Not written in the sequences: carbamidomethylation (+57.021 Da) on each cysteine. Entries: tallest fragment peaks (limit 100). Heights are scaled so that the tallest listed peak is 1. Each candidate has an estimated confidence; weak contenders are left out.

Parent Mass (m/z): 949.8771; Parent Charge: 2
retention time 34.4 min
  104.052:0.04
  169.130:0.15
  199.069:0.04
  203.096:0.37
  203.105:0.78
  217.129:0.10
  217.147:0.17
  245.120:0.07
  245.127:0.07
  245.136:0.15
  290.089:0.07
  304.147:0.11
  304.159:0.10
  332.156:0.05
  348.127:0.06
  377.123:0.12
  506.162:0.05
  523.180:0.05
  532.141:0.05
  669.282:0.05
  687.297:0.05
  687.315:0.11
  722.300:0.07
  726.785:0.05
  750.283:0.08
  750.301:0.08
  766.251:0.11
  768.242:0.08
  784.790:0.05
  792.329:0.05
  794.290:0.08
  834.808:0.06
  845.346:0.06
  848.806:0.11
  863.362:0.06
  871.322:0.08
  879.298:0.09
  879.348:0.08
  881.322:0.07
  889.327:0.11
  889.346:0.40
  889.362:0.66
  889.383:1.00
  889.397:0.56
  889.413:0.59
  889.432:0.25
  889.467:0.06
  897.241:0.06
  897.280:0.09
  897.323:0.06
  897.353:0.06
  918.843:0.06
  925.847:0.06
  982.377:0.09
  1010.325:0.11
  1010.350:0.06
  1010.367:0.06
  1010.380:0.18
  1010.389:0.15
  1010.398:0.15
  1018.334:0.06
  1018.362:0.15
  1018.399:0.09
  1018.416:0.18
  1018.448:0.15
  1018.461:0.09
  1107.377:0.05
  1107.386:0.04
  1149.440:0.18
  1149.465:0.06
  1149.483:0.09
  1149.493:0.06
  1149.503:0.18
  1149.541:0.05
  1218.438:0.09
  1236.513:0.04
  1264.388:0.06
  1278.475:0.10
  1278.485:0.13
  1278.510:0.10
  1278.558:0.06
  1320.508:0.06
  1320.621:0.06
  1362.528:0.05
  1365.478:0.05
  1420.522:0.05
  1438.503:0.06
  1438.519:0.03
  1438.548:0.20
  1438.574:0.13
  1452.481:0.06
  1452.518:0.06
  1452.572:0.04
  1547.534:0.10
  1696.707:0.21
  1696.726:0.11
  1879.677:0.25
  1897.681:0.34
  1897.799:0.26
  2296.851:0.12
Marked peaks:
203.11 → y2 +PS
304.15 → y3 +T
792.33 → y7
889.38 → y8 +P
1018.42 → y9 +E
1149.47 → y10 +M
1278.51 → y11 +E
1438.55 → y12 +C
245.14 → b2 +IM
750.28 → b6
881.32 → b7 +M
1010.37 → b8 +E
897.35 → b15++
1420.52 → y12-H2O
104.05 → imm. M
Ranked matches: {"IMSECEMEPGRCDTPS": 0.99}
Elemental formula: C73H119N21O30S4 | Monoisotopic mass: 1897.7315 Da | Explained intensity: 23% | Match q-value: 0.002

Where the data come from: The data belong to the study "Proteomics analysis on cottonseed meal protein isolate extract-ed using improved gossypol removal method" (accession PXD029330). Sampled organism(s): Gossypium hirsutum. The sample: material: cottonseed meal protein isolate; treatment: gossypol removal (phosphoric acid in ethanol). Enzymatic digestion was performed using trypsin. Spectra from TripleTOF 6600.